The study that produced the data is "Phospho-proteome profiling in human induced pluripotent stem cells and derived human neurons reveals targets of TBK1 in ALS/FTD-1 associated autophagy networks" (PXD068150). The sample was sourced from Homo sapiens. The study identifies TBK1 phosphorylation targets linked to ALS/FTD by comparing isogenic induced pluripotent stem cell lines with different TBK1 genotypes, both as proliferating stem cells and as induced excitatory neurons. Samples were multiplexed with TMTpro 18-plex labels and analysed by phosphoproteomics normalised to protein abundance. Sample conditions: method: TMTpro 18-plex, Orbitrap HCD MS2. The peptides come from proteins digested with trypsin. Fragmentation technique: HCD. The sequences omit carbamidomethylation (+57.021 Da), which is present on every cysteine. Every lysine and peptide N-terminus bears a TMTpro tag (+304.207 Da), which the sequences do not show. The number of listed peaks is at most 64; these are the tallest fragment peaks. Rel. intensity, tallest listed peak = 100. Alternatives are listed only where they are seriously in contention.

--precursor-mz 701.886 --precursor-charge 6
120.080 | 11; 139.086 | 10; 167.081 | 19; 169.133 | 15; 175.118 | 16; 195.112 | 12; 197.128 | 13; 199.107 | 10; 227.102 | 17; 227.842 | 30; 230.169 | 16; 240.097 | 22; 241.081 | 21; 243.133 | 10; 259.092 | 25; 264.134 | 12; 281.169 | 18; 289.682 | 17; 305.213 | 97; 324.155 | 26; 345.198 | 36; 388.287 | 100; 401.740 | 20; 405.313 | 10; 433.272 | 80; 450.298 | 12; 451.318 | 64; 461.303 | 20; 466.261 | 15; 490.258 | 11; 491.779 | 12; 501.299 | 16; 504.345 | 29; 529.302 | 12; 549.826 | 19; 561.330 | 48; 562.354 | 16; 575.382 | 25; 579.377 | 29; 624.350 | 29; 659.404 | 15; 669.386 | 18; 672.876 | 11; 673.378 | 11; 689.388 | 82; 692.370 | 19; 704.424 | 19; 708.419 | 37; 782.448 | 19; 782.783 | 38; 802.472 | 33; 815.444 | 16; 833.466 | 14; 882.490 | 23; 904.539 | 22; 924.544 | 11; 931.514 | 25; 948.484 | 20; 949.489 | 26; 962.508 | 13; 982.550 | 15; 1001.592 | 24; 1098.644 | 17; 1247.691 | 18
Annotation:
451.318: y1 +K
579.377: y2 +Q
708.419: y3 +E
904.539: y5 +PV
1001.592: y6 +P
501.299: y6++
1098.644: y7 +P
549.826: y7++
433.272: b1 +Q
561.330: b2 +Q
689.388: b3 +Q
802.472: b4 +L
931.514: b5 +E
882.490: b10++
562.354: y2-NH3
324.155: internal-PPE
575.382: internal-AAK
659.404: internal-PEK
704.424: internal-EAAK
982.550: internal-PPEPEK
305.213: cleaved tag
Best hit: QQQLEEEAAKPPEPEKPVS(ph)PPPVEQK
Probability correct: 90%
Molecular formula: C160[13C]28H306N37[15N]8O59P | Theoretical neutral mass: 4205.2767 Da | Cleavages seen: 12 of 25 | Protein: Nuclear receptor corepressor 1 (NCOR1, O75376) | Organism: Homo sapiens | Observed mass: 4205.272 Da | Order not fixed by the main ion series: E6-K10, P11-S19, P22-V23